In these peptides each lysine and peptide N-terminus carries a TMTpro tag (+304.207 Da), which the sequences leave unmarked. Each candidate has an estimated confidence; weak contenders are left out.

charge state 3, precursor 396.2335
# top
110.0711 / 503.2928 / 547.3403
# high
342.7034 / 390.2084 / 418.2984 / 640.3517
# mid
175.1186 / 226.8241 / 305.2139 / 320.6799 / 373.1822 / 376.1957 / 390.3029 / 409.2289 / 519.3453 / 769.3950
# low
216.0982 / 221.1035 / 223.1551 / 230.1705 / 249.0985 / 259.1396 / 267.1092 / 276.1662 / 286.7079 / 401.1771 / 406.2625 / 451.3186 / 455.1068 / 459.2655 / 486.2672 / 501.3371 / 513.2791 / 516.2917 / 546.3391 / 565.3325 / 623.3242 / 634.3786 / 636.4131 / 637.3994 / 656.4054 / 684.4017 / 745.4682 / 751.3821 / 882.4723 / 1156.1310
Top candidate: LEHLNTR (confident)
Mods: only the fixed ones
Formula: C45[13C]7H88N14[15N]2O15
Monoisotopic mass: 1185.6791 Da
Mass error: -0.3 ppm
Intensity explained: 84%
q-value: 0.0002
Observed mass: 1185.679 Da
Order not shown by the fragments: none
Ions assigned:
mz,ion
175.1186,y1
276.1662,y2
390.2084,y3
503.2928,y4
640.3517,y5
320.6799,y5++
769.3950,y6
418.2984,b1
547.3403,b2
684.4017,b3
342.7034,b3++
259.1396,y2-NH3
373.1822,y3-NH3
486.2672,y4-NH3
623.3242,y5-NH3
751.3821,y6-H2O
376.1957,y6-H2O++
390.3029,a1
519.3453,a2
656.4054,a3
216.0982,NT internal
249.0985,EH-H2O internal
267.1092,EH internal
110.0711,imm(H)
305.2139,whole tag

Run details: The protease here was trypsin. Run on Orbitrap Fusion Lumos.